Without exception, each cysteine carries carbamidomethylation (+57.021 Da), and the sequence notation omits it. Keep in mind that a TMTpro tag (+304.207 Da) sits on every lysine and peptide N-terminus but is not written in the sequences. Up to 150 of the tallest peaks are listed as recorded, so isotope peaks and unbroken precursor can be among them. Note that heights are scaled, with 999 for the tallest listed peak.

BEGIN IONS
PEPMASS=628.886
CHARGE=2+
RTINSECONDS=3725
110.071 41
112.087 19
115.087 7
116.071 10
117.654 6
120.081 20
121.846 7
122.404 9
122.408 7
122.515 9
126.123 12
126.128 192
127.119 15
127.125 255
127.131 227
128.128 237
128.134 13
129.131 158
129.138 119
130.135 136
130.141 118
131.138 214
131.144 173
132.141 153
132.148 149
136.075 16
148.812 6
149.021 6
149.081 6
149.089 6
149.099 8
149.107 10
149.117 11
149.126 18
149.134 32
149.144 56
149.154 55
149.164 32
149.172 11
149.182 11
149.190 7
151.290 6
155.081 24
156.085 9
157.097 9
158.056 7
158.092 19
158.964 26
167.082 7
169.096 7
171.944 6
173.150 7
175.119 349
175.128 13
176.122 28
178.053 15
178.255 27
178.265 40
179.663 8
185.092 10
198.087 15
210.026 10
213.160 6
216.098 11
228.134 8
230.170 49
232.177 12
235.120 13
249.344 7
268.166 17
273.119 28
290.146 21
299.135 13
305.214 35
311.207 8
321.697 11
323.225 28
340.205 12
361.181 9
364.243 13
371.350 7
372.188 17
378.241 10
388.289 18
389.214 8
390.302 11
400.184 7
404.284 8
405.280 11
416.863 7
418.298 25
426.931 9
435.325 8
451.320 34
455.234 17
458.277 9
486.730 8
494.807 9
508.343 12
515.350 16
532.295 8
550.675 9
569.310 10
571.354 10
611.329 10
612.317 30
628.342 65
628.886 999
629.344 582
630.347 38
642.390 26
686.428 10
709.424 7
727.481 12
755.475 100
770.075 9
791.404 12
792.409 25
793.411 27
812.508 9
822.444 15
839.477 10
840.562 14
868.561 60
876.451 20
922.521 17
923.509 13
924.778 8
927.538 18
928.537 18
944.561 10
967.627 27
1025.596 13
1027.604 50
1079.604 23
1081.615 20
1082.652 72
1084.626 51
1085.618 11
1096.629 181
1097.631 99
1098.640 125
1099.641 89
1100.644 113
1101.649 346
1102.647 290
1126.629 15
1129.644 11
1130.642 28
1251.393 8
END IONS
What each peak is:
imm. H	110.071
imm. R-NH3	112.087
tag reporter	126.123
tag reporter	126.128
tag reporter	127.119
tag reporter	127.125
tag reporter	127.131
tag reporter	128.128
tag reporter	128.134
tag reporter	129.131
tag reporter	129.138
tag reporter	130.135
tag reporter	130.141
tag reporter	131.138
tag reporter	131.144
tag reporter	132.141
tag reporter	132.148
y1-NH3	158.092
y1	175.119
y1 iso1	176.122
y2-NH3	273.119
y2	290.146
intact tag	305.214
y3-NH3	372.188
b4(2+)	378.241
y3	389.214
a1	390.302
b1	418.298
b2	571.354
prec(2+)	628.886
b3	642.390
a4	727.481
b4	755.475
y7-NH3	822.444
y7	839.477
a5	840.562
b5	868.561
b6	967.627
b7	1082.652
Best match: IH[Oxidation]ALLVDR (probable)
Chemical formula: C50[13C]7H98N14[15N]2O15
Monoisotopic mass: 1255.7573 Da
Matched intensity: 55%
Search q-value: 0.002
Source protein: Sarcalumenin (Srl, Q7TQ48)
Precursor neutral mass: 1255.757 Da

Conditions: Sample species: Mus musculus. Conditions of this sample: material: heart. For digestion, trypsin was used. Spectra were recorded on Orbitrap Fusion Lumos using HCD fragmentation.